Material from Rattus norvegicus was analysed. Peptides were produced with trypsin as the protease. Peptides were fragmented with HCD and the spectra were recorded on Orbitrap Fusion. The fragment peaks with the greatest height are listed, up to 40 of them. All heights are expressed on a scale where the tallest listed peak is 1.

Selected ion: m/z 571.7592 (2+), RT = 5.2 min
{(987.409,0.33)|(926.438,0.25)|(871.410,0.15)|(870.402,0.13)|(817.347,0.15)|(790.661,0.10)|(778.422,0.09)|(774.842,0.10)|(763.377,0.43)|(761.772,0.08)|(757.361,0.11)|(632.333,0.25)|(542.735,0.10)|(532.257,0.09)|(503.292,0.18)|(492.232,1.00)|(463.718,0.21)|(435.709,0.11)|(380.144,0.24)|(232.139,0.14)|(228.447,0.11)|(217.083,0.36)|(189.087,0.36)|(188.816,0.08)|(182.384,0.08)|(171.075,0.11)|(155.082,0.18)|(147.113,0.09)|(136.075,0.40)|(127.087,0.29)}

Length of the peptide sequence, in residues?
10 residues long.

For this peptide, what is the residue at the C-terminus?
Lysine [K].

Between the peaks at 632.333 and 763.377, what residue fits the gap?
A gap of 131.044 fits methionine (M), residue mass 131.040.

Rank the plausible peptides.
SEYMEGGNKK
P(correct): 99%
Next best: -

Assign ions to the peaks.
imm Y at 136.08 | y1 at 147.11 | a2 at 189.09 | b2 at 217.08 | b3 at 380.14 | y8 2+ at 463.72 | y5 at 503.29 | y6 at 632.33 | y7 at 763.38 | y8 at 926.44

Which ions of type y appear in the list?
y1, y5, y6, y7 and y8.